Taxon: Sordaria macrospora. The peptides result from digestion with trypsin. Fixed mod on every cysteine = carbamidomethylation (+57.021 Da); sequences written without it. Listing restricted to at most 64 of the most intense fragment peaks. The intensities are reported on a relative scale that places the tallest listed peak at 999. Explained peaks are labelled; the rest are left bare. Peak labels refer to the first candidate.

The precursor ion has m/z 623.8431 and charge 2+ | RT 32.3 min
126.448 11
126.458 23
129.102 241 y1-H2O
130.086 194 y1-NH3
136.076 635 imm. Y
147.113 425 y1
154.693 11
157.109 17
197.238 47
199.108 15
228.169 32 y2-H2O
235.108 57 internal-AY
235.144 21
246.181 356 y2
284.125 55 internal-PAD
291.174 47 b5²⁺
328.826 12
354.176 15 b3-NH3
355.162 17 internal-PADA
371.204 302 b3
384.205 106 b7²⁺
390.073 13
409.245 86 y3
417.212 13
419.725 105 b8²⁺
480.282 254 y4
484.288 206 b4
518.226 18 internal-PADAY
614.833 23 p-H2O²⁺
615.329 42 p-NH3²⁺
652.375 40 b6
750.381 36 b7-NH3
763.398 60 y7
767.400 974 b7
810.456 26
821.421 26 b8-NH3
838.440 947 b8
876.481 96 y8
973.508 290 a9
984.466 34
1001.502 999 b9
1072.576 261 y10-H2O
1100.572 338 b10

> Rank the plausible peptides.
RVDLPADAYVK
Confidence: high, 99%

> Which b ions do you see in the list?
b3, b4, b5, b6, b7, b8, b9 and b10.

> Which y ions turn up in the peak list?
y1, y2, y3, y4, y7 and y8.

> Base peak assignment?
Peak at m/z 1001.502, assigned b9: the first 9 residues (RVDLPADAY), charge 1+.